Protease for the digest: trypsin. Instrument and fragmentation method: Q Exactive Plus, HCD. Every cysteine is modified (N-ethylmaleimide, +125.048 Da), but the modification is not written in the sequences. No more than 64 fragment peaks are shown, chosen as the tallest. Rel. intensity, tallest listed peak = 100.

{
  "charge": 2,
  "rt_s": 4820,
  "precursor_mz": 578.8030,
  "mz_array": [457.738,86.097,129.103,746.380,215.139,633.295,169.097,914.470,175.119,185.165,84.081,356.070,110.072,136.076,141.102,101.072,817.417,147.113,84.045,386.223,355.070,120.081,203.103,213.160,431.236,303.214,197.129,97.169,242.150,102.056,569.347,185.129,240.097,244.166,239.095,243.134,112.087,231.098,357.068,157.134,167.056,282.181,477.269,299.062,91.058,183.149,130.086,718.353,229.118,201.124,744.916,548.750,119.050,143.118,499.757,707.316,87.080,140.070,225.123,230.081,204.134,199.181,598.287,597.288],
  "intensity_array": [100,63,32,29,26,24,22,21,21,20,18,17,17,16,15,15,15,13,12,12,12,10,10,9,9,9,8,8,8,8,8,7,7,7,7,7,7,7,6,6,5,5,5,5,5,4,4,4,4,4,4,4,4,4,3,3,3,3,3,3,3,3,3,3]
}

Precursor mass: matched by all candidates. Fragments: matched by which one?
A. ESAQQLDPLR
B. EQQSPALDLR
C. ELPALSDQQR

Choice C (ELPALSDQQR). Matched b and y ions per candidate: 1 for A, 2 for B and 8 for C.

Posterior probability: 99%
Fragment annotation: y1 = 175.119 | y3 = 431.236 | y5 = 633.295 | y6 = 746.380 | y7 = 817.417 | y8 = 914.470 | y8^2+ = 457.738 | b2 = 243.134 | b2-H2O = 225.123 | a1 = 102.056 | a2 = 215.139 | internal PA-CO = 141.102 | internal AL-CO = 157.134 | internal PA = 169.097 | internal AL = 185.129 | internal LS = 201.124 | internal LPA = 282.181 | immonium E-H2O = 84.045 | immonium L/I = 86.097 | immonium Q = 101.072 | immonium R-NH3 = 112.087